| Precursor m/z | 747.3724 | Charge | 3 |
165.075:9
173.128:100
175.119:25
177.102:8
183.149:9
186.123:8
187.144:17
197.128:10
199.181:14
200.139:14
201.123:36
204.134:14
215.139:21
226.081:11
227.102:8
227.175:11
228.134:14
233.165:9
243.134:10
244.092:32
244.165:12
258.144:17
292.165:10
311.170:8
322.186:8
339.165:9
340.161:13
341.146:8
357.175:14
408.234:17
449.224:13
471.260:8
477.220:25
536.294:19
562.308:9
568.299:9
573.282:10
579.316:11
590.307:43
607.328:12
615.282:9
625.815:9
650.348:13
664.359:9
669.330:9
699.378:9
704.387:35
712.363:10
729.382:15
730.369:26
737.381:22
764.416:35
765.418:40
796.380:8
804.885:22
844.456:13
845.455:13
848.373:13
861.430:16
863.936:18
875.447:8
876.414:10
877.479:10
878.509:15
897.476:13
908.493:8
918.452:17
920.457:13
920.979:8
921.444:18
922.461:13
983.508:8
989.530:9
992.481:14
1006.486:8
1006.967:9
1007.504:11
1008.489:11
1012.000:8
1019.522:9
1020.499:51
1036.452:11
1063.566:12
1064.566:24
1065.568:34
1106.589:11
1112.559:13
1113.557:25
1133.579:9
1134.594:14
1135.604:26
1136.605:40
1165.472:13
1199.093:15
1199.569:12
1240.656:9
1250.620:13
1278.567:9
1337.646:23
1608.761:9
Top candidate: SLGFNIDGVSHGDELTYLFR - firm
Modified residues: none
Precursor mass error: +2.0 ppm
Intensity explained: 26%
Bonds covered: 12 of 19
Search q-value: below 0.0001
Measured neutral mass: 2239.095 Da
Peak assignments: 173.128 a2, 175.119 y1, 201.123 b2, 258.144 b3, 322.186 y2, 471.260 y7^2+, 625.815 y10^2+, 669.330 y11^2+, 699.378 y5, 796.380 y14-NH3^2+, 804.885 y14^2+, 861.430 y15^2+, 918.452 y16^2+, 1020.499 y18^2+, 1113.557 y9, 1250.620 y10, 1337.646 y11, 1608.761 y14

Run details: Taxon: Nasonia vitripennis. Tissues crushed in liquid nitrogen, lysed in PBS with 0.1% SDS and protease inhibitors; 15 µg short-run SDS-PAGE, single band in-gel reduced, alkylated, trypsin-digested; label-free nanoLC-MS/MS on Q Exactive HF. Digestion enzyme: trypsin. The instrument used was Q Exactive HF.